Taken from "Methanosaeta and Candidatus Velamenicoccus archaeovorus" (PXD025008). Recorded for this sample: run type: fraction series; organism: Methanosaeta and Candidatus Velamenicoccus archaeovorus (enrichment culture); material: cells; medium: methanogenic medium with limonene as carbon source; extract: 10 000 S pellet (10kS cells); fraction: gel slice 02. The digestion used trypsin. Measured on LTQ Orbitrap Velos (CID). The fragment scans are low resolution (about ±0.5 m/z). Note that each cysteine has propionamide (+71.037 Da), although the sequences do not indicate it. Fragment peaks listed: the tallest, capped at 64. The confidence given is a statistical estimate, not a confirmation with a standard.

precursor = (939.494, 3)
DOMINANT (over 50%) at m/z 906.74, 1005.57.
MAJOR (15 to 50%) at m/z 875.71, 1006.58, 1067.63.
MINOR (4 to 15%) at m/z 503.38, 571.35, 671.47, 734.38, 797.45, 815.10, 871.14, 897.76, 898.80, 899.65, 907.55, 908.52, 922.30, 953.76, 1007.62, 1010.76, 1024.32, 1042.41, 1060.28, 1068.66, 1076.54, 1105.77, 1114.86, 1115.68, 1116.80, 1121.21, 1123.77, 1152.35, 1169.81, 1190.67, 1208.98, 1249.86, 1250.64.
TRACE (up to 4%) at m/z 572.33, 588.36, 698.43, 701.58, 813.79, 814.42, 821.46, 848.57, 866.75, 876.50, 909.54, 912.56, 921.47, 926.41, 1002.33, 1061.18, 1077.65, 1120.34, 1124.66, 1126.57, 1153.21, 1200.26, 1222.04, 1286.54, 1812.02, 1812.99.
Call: TGEILALVNRPAYDLNAPSSYPVEAR, 99%
Mods: none; Elemental formula: C125H198N34O40; Calculated monoisotopic mass: 2815.4505 Da; Cleavages seen: 11 of 25; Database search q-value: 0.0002; Precursor neutral mass: 2815.460 Da
Fragment assignments: 571.35 (y5+), 734.38 (y6+), 821.46 (y7+), 1005.57 (y9+), 503.38 (y9++), 1076.54 (y10+), 1190.67 (y11+), 875.71 (y16++), 1010.76 (y18++), 1060.28 (y19++), 1116.80 (y20++), 1152.35 (y21++), 698.43 (b7+), 797.45 (b8+), 1067.63 (b10+), 871.14 (b16++), 1812.02 (b17+), 906.74 (b17++), 1123.77 (b21++), 897.76 (b17-H2O++), 1114.86 (b21-H2O++), 572.33 (y5+ isotope), 1006.58 (y9+ isotope), 1068.66 (b10+ isotope), 1077.65 (y10+ isotope), 1812.99 (b17+ isotope)